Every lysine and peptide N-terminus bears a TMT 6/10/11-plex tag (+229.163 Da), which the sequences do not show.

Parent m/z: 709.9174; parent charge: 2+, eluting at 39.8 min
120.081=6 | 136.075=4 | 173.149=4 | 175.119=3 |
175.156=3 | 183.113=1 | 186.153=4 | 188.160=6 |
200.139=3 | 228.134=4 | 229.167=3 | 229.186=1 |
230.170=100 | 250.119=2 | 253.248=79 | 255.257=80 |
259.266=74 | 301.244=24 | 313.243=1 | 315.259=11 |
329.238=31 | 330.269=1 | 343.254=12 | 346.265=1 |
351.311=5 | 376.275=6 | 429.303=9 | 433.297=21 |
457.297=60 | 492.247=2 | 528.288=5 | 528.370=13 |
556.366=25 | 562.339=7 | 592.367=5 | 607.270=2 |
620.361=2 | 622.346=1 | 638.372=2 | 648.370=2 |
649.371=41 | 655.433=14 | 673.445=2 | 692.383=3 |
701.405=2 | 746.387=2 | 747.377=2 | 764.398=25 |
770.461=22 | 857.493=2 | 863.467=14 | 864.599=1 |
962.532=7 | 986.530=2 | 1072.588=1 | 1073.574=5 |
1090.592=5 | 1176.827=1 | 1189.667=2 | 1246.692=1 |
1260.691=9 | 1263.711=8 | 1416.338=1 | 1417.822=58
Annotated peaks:
ion	m/z
y1	376.275
y2	433.297
y3	562.339
y4	649.371
y5	764.398
y6	863.467
y7	962.532
y8	1090.592
b1	329.238
b2	457.297
b3	556.366
b4	655.433
b5	770.461
b6	857.493
b7	986.530
y5-H2O	746.387
y5-NH3	747.377
y8-H2O	1072.588
y8-NH3	1073.574
a1	301.244
a2	429.303
a3	528.370
p-NH3^2	701.405
intact tag	230.170
Putative IDs:
- VQVVN[Deamidated]SEGK	secure
Modified residues: deamidation on N5; Elemental formula: C56[13C]8H109N13[15N]2O20; Calculated mass: 1417.8182 Da; Precursor mass error: +1.4 ppm; Matched intensity: 51%; Bonds covered: 8 of 8; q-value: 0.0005; Protein: Cupin type-1 domain-containing protein (KIW84_032049, A0A9D4XTC5); Organism: Pisum sativum; Measured neutral mass: 1417.820 Da; Residues the ladder does not order: none

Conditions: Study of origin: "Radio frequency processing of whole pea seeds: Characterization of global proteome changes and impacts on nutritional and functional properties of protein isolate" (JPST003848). The biological material was derived from Lathyrus oleraceus subsp. oleraceus. Experimental condition: material: seed protein isolate. Digest: trypsin. Which instrument? Q Exactive.